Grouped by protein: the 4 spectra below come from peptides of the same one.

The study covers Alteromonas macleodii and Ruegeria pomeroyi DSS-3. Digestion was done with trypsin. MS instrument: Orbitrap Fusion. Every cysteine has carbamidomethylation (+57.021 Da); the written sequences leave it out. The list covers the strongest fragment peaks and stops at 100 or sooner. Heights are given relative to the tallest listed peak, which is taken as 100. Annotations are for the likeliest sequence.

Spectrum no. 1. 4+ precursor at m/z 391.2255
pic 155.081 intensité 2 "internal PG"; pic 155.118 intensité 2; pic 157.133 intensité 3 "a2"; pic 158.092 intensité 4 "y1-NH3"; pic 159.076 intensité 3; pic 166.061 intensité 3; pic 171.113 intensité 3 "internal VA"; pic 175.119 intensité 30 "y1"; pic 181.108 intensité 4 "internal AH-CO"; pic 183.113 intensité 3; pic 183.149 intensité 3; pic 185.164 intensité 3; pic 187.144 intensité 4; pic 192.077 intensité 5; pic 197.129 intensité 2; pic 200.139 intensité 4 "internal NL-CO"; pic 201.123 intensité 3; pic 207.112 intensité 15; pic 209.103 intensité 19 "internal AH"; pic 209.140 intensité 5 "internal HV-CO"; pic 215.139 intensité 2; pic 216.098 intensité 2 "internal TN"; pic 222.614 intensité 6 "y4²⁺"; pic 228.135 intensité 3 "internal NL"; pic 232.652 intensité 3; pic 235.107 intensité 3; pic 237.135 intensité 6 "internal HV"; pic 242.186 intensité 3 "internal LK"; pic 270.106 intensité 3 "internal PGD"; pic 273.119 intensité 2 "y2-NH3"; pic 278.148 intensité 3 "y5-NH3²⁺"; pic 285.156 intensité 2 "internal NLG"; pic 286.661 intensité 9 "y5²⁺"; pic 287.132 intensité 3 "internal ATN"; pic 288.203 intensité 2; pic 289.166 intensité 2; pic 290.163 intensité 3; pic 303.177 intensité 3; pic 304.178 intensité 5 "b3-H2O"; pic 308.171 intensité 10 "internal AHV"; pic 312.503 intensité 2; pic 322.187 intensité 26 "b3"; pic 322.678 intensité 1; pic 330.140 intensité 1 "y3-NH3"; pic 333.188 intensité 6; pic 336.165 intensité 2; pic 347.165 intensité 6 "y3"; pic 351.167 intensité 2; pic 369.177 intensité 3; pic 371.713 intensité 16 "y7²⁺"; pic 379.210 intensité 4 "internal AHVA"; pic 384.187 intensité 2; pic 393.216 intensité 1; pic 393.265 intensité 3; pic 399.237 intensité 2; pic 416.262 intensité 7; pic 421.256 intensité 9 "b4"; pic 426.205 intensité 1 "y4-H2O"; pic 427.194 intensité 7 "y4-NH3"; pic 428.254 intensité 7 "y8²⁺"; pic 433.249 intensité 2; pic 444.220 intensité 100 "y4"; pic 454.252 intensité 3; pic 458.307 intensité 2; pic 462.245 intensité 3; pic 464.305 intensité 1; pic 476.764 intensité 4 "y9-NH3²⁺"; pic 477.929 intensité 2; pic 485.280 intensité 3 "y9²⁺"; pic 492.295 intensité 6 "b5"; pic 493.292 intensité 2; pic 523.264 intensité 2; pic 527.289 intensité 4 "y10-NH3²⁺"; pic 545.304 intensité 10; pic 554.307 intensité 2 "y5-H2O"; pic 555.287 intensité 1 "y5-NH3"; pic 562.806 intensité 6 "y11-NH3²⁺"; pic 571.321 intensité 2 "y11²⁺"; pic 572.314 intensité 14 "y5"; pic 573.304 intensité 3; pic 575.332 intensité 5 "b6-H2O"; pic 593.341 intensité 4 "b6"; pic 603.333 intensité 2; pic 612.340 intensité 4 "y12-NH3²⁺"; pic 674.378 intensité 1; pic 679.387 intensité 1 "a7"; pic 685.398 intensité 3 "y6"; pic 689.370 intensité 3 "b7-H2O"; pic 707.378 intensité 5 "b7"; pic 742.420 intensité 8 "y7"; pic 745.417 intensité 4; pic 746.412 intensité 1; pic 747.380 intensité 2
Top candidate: LAHVATNLGLKPGDR 99%

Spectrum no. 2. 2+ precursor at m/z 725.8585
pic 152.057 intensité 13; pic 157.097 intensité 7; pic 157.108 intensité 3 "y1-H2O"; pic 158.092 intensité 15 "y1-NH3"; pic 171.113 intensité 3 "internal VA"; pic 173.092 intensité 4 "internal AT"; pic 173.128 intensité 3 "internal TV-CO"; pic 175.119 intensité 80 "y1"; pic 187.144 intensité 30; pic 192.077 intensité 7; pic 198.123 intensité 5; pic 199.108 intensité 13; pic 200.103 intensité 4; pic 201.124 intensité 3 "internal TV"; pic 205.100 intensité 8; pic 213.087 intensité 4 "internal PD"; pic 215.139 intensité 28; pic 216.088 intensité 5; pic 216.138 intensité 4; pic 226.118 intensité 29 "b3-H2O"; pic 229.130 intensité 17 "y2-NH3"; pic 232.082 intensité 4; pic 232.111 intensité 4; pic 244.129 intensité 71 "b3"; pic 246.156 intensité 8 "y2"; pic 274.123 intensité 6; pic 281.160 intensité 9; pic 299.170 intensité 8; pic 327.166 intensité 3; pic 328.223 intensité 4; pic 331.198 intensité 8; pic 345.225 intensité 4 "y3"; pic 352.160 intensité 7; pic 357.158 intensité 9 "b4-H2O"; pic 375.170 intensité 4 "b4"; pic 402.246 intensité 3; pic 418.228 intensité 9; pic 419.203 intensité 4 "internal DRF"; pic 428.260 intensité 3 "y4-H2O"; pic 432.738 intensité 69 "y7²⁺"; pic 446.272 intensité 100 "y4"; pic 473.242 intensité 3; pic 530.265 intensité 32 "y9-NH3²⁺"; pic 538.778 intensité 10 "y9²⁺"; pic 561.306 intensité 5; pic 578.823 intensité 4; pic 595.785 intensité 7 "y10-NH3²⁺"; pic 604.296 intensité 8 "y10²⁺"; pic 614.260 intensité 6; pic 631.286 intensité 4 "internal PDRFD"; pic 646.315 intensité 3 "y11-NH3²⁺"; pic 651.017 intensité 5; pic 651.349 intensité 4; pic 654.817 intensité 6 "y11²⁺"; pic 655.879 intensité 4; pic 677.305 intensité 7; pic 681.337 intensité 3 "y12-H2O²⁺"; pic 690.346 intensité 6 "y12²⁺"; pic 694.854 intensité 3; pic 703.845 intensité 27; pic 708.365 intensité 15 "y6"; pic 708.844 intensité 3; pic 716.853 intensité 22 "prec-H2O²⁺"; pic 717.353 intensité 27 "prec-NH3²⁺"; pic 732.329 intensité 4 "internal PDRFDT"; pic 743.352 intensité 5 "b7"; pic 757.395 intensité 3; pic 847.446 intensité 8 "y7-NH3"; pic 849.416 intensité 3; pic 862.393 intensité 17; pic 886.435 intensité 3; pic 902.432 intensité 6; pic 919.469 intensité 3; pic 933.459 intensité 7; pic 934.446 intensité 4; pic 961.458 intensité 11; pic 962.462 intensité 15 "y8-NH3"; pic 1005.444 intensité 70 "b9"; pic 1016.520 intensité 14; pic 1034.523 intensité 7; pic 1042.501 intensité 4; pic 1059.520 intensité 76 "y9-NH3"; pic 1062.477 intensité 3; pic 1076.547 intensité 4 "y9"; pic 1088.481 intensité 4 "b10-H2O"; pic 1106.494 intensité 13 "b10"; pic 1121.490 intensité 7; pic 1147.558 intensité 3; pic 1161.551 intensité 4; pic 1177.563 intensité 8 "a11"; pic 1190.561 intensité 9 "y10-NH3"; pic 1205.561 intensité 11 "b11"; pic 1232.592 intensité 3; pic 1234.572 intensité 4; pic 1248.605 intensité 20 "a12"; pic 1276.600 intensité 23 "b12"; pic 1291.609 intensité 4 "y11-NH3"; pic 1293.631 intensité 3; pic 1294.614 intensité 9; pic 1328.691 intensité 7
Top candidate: AATMPDRFDTVAR 99%
Apparently also in the isolation window: TLLCVGQGSDSPSK (2+), giving b2 215.139, b3 328.223, y3 331.198, y4 418.228, y9 862.393, y10 961.458, y11 1121.490, y12 1234.572

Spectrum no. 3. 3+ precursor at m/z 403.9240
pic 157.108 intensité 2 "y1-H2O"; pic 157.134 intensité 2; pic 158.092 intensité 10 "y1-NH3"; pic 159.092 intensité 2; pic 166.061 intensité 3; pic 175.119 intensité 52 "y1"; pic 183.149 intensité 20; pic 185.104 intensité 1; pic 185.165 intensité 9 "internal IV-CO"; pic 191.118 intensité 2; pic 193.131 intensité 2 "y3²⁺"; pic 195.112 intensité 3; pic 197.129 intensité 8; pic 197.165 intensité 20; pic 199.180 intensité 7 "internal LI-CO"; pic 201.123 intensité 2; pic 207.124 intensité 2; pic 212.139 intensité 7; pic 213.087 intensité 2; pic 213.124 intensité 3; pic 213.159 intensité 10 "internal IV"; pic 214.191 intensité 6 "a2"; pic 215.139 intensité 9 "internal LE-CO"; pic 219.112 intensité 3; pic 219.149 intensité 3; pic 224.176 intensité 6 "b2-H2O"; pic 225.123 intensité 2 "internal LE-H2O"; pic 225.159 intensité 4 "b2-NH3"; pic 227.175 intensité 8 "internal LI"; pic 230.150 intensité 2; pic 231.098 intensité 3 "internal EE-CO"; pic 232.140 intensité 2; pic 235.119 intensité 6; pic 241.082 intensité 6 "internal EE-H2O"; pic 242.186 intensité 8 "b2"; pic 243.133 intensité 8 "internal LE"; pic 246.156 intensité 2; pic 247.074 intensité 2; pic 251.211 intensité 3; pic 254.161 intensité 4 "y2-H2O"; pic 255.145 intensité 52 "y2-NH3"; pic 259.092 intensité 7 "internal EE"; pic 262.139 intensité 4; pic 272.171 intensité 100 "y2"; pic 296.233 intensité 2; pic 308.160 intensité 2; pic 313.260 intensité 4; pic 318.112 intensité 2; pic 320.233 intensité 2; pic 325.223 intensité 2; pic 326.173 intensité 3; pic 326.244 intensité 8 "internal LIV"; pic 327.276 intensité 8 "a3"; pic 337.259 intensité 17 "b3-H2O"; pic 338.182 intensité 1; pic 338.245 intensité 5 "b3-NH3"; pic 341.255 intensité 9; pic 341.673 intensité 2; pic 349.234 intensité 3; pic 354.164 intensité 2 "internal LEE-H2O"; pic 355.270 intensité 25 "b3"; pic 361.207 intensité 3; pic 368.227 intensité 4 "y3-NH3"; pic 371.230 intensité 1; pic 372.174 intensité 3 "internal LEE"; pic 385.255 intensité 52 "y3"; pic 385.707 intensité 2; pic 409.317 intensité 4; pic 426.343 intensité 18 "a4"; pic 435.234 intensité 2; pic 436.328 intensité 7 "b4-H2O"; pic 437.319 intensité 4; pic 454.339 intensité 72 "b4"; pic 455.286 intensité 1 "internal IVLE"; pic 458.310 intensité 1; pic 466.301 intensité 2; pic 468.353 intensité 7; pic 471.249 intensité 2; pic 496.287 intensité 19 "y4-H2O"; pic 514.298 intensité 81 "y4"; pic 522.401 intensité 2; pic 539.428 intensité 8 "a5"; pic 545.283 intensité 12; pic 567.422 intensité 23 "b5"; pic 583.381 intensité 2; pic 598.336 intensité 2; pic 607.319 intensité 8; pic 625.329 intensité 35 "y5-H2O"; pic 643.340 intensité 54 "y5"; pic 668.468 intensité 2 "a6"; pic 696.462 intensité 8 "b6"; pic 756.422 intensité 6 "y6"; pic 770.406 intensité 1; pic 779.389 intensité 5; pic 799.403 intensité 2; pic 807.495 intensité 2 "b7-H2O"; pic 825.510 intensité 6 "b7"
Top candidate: KLIVLEELPR 99%

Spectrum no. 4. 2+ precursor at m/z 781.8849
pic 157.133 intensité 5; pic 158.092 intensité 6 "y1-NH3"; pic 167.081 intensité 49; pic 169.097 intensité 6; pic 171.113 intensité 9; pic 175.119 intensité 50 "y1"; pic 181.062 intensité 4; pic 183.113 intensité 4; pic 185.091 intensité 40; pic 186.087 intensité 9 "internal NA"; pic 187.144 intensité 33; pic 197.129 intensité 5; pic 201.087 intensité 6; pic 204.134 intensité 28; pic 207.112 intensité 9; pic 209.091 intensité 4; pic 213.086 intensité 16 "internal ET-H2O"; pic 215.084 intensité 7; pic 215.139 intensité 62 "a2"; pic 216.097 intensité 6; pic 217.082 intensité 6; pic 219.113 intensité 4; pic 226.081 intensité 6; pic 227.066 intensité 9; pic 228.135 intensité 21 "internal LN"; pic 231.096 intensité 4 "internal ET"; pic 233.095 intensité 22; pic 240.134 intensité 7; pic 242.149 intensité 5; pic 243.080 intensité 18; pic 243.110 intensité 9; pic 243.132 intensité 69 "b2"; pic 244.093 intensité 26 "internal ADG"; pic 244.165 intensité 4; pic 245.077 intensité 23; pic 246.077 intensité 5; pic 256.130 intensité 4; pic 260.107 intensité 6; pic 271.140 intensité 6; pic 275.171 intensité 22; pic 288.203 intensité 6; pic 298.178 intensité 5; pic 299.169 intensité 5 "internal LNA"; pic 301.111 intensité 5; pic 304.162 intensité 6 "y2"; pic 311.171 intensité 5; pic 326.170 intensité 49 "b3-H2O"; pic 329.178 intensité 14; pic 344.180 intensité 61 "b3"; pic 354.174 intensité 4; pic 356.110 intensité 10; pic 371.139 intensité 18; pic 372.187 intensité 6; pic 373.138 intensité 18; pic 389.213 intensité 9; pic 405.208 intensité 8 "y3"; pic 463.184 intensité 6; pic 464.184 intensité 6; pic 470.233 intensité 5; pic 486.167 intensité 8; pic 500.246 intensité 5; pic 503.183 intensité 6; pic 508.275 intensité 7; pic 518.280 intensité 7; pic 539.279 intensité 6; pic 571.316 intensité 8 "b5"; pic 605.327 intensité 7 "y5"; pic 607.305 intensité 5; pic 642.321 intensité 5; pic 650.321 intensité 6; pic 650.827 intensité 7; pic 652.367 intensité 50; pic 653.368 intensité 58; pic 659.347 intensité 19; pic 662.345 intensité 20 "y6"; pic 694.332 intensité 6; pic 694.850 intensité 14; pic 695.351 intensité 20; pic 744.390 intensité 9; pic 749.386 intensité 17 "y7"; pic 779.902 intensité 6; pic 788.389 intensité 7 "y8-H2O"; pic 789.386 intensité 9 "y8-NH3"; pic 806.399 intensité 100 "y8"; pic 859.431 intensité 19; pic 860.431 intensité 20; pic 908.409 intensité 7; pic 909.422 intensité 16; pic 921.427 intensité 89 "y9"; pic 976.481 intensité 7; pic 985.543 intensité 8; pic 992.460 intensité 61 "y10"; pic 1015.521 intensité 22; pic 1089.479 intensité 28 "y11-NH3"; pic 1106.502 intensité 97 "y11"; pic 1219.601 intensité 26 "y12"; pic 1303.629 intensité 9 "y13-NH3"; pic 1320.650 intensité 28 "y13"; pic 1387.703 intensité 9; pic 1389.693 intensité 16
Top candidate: IETLNADGSGSLTER 99%

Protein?
Long-chain-fatty-acid--CoA ligase, putative (SPOA0282, Q5LKU7, Ruegeria pomeroyi).

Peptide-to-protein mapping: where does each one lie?
LAHVATNLGLKPGDR (41-55), IETLNADGSGSLTER (125-139), AATMPDRFDTVAR (140-152), KLIVLEELPR (474-483).

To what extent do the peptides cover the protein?
Covered: 53 of 505 residues = 10%.